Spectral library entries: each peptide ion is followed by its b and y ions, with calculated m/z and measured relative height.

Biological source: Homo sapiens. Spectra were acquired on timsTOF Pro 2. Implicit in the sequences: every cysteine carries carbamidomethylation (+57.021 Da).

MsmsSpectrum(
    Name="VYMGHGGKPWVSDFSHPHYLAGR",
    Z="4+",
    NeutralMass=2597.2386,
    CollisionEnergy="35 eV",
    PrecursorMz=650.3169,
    mz_array=[232.140,263.139,290.166,358.696,394.180,407.222,416.262,451.201,519.267,557.269,579.325,588.260,592.802,606.803,645.281,650.315,650.319,693.831,702.303,716.384,743.365,813.437,824.882,830.398,836.405,884.931,893.412,927.451,941.938,948.979,950.495,1006.000,1037.528,1103.041,1113.530,1184.596,1212.571,1212.598,1299.623,1485.723],
    intensity_array=[34,45,33,27,31,35,23,18,38,38,59,13,40,47,24,60,100,42,25,39,61,94,23,27,43,50,35,17,33,39,25,40,19,18,12,24,24,4,15,10],
    ion=["y(2)","b(2)","y(5)++","y(6)++","b(3)","y(7)++","y(4)","b(4)","y(9)++","b(10)++","y(5)","b(5)","y(10)++","b(11)++","b(6)","y(11)++","b(12)++","y(12)++","b(7)","y(6)","y(13)++","y(7)","b(15)++","b(8)","y(14)++","y(15)++","b(16)++","b(9)","b(17)++","y(16)++","y(8)","y(18)++","y(9)","y(20)++","b(10)","y(10)","b(22)++","b(11)","y(11)","y(13)"]
)

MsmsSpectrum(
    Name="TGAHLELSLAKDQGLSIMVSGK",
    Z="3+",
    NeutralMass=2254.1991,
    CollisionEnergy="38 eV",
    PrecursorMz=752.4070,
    mz_array=[291.166,367.172,390.235,521.275,609.299,618.833,631.842,682.862,711.373,721.391,722.383,767.419,767.915,809.415,823.961,834.475,867.973,888.482,891.497,922.499,945.024,983.027,993.536,1013.554,1019.555,1134.582,1262.677],
    intensity_array=[79,47,32,31,59,54,47,43,71,36,50,35,100,40,55,32,23,69,44,32,43,34,68,72,33,53,20],
    ion=["y(3)","b(4)","y(4)","y(5)","b(6)","b(12)++","y(12)++","b(13)++","b(14)++","y(7)","b(7)","y(15)++","b(15)++","b(8)","y(16)++","y(8)","b(17)++","y(17)++","y(9)","b(9)","y(18)++","b(19)++","b(10)","y(19)++","y(10)","y(11)","y(12)"]
)

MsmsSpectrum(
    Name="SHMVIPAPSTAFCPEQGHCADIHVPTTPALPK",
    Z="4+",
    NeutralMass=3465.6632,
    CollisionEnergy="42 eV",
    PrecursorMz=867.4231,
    mz_array=[225.098,244.166,356.139,455.207,511.260,525.340,546.779,568.291,587.353,620.313,644.867,700.328,736.381,760.401,824.488,921.470,923.556,1034.518,1092.551,1114.533,1147.493,1188.067,1204.035,1239.619,1272.564,1274.110,1359.763,1366.152],
    intensity_array=[90,41,28,100,46,8,7,58,59,75,54,26,55,63,38,37,38,21,15,48,51,43,40,47,52,56,46,36],
    ion=["b(2)","y(2)","b(3)","b(4)","b(10)++","y(5)","b(11)++","b(5)","y(11)++","b(12)++","y(12)++","b(13)++","b(7)","y(14)++","y(8)","y(17)++","y(9)","y(19)++","b(11)","y(20)++","b(21)++","y(21)++","b(22)++","b(12)","b(23)++","y(23)++","y(13)","y(25)++"]
)

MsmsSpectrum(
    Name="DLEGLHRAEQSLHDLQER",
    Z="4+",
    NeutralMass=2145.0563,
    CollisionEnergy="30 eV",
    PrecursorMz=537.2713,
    mz_array=[399.199,415.182,432.220,499.257,545.304,563.286,575.286,618.802,660.331,663.326,741.376,743.873,797.390,809.906,910.474,997.506,1254.607],
    intensity_array=[100,26,35,52,33,57,58,35,82,23,26,47,96,60,45,33,47],
    ion=["y(6)++","b(4)","y(3)","y(8)++","y(4)","y(9)++","b(10)++","b(11)++","y(5)","y(11)++","y(12)++","b(13)++","y(6)","y(13)++","y(7)","y(8)","y(10)"]
)

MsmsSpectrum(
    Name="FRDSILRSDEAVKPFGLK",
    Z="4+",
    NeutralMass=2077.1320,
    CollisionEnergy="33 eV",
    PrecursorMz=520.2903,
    mz_array=[317.218,419.204,444.756,464.287,545.786,561.340,610.307,619.320,645.826,673.875,689.434,695.360,732.404,759.407,830.475,859.540,966.039,1290.644,1572.911],
    intensity_array=[44,34,55,55,71,81,100,27,62,45,6,66,53,54,32,12,6,7,6],
    ion=["y(3)","b(3)","b(7)++","y(4)","b(9)++","y(5)","b(10)++","b(5)","b(11)++","y(12)++","y(6)","b(12)++","b(6)","b(13)++","y(15)++","y(8)","y(17)++","b(11)","y(14)"]
)

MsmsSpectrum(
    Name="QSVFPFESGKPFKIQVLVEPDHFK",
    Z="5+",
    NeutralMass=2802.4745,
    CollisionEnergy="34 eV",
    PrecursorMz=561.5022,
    mz_array=[322.164,431.240,546.267,643.320,772.362,871.431,984.515],
    intensity_array=[51,100,13,48,32,6,54],
    ion=["y(5)++","y(3)","y(4)","y(5)","y(6)","y(7)","y(8)"]
)

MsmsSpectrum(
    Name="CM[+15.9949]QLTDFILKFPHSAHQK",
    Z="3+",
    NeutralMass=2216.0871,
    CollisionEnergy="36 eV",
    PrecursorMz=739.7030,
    mz_array=[275.171,412.230,436.132,476.243,540.291,549.216,570.299,596.833,707.349,707.358,765.291,804.411,834.946,891.489,912.359,951.480,955.518,1025.443,1079.574,1138.527,1192.659,1266.622],
    intensity_array=[55,22,55,50,44,35,30,62,28,18,24,60,100,56,30,30,72,33,64,46,20,33],
    ion=["y(2)","y(3)","b(3)","y(8)++","y(9)++","b(4)","y(5)","y(10)++","b(11)++","y(6)","b(6)","y(7)","y(14)++","y(15)++","b(7)","y(8)","y(16)++","b(8)","y(9)","b(9)","y(10)","b(10)"]
)